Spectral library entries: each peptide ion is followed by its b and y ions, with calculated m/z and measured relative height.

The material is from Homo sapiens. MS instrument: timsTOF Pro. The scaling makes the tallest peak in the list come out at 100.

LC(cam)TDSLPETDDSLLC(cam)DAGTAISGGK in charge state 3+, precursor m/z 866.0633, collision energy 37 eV
261.156 25 y_3
274.122 35 b_2
348.188 100 y_4
461.272 24 y_5
490.197 30 b_4
518.740 37 y_11²⁺
532.309 27 y_6
575.282 21 y_12²⁺
577.229 26 b_5
633.357 27 y_7
690.313 93 b_6
690.378 95 y_8
761.415 24 y_9
790.367 22 y_16²⁺
876.442 17 y_10
953.939 80 y_19²⁺
1036.473 18 y_11
1149.557 10 y_12
1262.641 21 y_13
1334.542 35 b_12
1447.626 25 b_13

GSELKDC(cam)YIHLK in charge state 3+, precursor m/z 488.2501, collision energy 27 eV
260.197 56 y_2
274.103 39 b_3
387.187 35 b_4
397.256 100 y_3
474.734 50 y_7²⁺
477.205 65 b_8²⁺
510.340 74 y_4
538.781 52 y_8²⁺
595.324 62 y_9²⁺
630.309 27 b_6
659.845 50 y_10²⁺
673.403 33 y_5
790.340 30 b_7
833.434 34 y_6
948.461 6 y_7
1066.487 52 b_9
1076.556 6 y_8

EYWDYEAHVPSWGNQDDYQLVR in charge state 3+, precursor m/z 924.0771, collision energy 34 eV
293.113 38 b_2
387.271 92 y_3
479.193 10 b_3
515.330 41 y_4
518.757 47 y_8²⁺
575.778 38 y_9²⁺
594.219 52 b_4
597.249 71 b_9²⁺
604.289 17 y_10²⁺
678.393 38 y_5
697.328 60 y_11²⁺
757.283 37 b_5
782.331 51 b_12²⁺
789.371 100 y_13²⁺
793.420 30 y_6
810.841 38 b_13²⁺
838.905 38 y_14²⁺
867.863 75 b_14²⁺
886.325 35 b_6
907.434 49 y_15²⁺
908.447 44 y_7
931.892 12 b_15²⁺
942.953 47 y_16²⁺
957.362 34 b_7
989.406 52 b_16²⁺
1007.474 26 y_17²⁺
1036.506 27 y_8
1089.006 58 y_18²⁺
1094.421 23 b_8
1146.519 66 y_19²⁺
1150.549 38 y_9
1193.490 17 b_9
1207.570 6 y_10
1239.559 38 y_20²⁺
1377.575 38 b_11
1480.682 11 y_12
1577.734 20 y_13

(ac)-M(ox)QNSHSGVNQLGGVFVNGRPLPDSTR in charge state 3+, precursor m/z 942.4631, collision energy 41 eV
363.199 70 y_3
432.155 36 b_3
519.187 58 b_4
556.794 66 y_10²⁺
575.278 33 y_5
656.246 79 b_5
743.278 31 b_6
757.907 31 y_14²⁺
785.415 37 y_7
786.418 59 y_15²⁺
899.368 31 b_8
906.989 57 y_17²⁺
941.516 60 y_8
942.937 15 b_18²⁺
1042.056 65 y_20²⁺
1085.572 100 y_21²⁺
1126.055 49 b_21²⁺
1154.101 37 y_22²⁺
1197.617 30 y_23²⁺
1232.095 65 b_23²⁺

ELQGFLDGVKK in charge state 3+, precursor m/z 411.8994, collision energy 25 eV
275.208 53 y_2
330.208 72 y_6²⁺
371.193 53 b_3
374.276 100 y_3
431.298 61 y_4
432.253 68 y_8²⁺
546.325 56 y_5
659.409 80 y_6
806.477 33 y_7
863.499 55 y_8

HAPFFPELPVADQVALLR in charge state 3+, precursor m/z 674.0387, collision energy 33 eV
401.287 43 y_3
453.224 83 b_4
470.240 100 b_8²⁺
472.324 57 y_4
541.322 96 y_10²⁺
571.393 63 y_5
600.293 72 b_5
661.332 34 b_12²⁺
699.451 37 y_6
814.478 23 y_7
826.388 99 b_7
885.515 74 y_8
939.472 67 b_8
984.584 89 y_9
1081.636 53 y_10
1135.594 40 b_10
1194.720 42 y_11
1323.763 30 y_12

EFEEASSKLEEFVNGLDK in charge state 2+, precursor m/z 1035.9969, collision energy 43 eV
277.118 69 b_2
406.161 36 b_3
432.245 77 y_4
546.288 100 y_5
606.241 24 b_5
645.357 67 y_6
792.425 52 y_7
1050.510 63 y_9
1163.594 45 y_10
1291.689 27 y_11
1536.790 22 y_14

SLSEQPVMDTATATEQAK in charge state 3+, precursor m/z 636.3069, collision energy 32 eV
288.155 52 b_3
346.208 38 y_3
374.695 86 y_7²⁺
475.251 67 y_4
518.251 71 y_10²⁺
545.257 57 b_5
576.299 74 y_5
642.309 100 b_6
647.336 69 y_6
681.832 87 y_13²⁺
741.378 90 b_7
748.384 84 y_7
819.421 73 y_8
920.468 47 y_9
987.445 8 b_9
1035.495 67 y_10
1166.536 22 y_11

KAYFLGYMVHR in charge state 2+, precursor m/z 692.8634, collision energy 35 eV
312.178 46 y_2
411.246 51 y_3
510.271 62 b_4
542.287 54 y_4
623.355 47 b_5
705.350 30 y_5
762.372 55 y_6
875.456 100 y_7
974.480 60 b_8
1022.524 77 y_8
1073.549 78 b_9
1185.587 30 y_9
1256.625 36 y_10

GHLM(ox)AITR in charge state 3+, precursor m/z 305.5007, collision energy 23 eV
276.167 100 y_2
308.172 63 b_3
389.251 42 y_3
455.207 82 b_4
460.288 100 y_4
526.244 70 b_5

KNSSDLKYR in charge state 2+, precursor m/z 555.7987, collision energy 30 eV
417.209 80 b_4
466.277 46 y_3
579.361 58 y_4
694.388 60 y_5
781.420 100 y_6
868.452 78 y_7
936.479 43 b_8
982.495 63 y_8

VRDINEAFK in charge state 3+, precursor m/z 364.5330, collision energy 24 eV
294.181 100 y_2
299.669 15 b_5²⁺
364.190 51 b_6²⁺
365.218 56 y_3
371.204 70 b_3
484.288 36 b_4
494.261 39 y_4
598.331 52 b_5
727.373 44 b_6

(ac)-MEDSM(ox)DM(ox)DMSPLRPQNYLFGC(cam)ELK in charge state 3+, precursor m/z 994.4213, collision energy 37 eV
505.160 65 b_4
515.257 7 y_8²⁺
606.292 91 y_5
762.885 65 y_12²⁺
767.222 100 b_6
867.953 69 y_14²⁺
911.469 55 y_15²⁺
914.258 29 b_7
976.990 88 y_16²⁺
1029.285 83 b_8
1029.507 51 y_8
1034.503 73 y_17²⁺
1340.082 64 y_22²⁺

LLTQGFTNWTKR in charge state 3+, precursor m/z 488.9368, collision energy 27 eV
303.214 48 y_2
352.696 100 y_5²⁺
404.262 50 y_3
505.264 75 y_8²⁺
569.294 60 y_9²⁺
590.341 45 y_4
619.817 75 y_10²⁺
676.359 36 y_11²⁺
704.384 41 y_5
805.432 55 y_6
952.500 41 y_7
1009.521 45 y_8
1137.580 33 y_9